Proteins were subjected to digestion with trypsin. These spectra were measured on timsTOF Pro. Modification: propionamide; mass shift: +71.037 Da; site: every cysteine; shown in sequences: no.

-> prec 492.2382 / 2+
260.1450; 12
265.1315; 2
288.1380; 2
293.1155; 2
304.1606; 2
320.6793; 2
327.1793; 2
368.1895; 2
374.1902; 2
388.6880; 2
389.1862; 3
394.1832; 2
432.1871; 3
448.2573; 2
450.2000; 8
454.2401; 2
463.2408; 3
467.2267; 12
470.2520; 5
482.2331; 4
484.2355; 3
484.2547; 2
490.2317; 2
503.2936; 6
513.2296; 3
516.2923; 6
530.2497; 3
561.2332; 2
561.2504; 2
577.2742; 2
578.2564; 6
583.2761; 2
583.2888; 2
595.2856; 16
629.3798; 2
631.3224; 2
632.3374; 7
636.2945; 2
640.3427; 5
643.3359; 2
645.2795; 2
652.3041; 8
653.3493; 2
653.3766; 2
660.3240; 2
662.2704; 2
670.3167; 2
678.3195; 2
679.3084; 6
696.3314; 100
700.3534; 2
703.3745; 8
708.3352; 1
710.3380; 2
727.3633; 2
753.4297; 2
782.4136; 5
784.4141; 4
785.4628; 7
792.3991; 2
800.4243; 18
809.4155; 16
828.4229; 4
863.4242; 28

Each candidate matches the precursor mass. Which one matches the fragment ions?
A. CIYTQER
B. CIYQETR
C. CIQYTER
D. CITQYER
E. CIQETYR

Answer: D
The matched b and y ions number 4 for A, 3 for B, 4 for C, 7 for D and 3 for E.

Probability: 99%
Fragment annotation: {"696.33": "y5", "595.29": "y4", "809.42": "y6", "467.23": "y3", "260.15": "a2", "450.20": "y3-NH3", "679.31": "y5-NH3", "578.26": "y4-NH3", "389.19": "b3", "293.12": "int YE", "288.14": "b2", "304.16": "y2", "577.27": "y4-H2O", "678.32": "y5-H2O"}